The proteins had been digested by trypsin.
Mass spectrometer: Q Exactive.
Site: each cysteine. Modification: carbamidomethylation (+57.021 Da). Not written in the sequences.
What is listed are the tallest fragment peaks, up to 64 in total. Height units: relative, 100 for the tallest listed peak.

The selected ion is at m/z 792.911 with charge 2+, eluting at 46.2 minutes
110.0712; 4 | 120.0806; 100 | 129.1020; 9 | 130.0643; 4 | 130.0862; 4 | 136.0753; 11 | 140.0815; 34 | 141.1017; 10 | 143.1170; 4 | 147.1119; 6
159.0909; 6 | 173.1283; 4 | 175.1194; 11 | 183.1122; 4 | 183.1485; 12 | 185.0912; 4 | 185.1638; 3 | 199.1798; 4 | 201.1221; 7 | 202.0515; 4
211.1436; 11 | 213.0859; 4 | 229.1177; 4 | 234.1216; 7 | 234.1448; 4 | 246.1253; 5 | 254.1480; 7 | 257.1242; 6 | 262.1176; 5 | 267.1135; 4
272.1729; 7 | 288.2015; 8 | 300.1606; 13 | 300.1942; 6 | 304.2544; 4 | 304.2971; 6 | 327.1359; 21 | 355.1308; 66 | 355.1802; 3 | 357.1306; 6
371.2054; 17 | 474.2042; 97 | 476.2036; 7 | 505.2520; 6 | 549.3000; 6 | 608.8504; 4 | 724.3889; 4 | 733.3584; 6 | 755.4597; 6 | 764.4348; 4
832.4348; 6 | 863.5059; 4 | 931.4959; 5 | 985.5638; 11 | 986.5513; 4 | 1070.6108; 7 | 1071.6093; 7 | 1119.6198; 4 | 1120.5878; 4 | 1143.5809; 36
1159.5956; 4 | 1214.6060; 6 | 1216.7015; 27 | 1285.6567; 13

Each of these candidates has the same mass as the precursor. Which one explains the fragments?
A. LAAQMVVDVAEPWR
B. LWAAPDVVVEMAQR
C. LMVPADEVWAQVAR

The answer is B.

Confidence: 0.99
Explained peaks:
- 175.1194: y1 +R
- 505.2520: y4 +MAQ
- 733.3584: y6 +VE
- 832.4348: y7 +V
- 931.4959: y8 +V
- 1143.5809: y10 +PD
- 1214.6060: y11 +A
- 1285.6567: y12 +A
- 371.2054: b3 +LWA
- 272.1729: a2
- 159.0909: Imm-W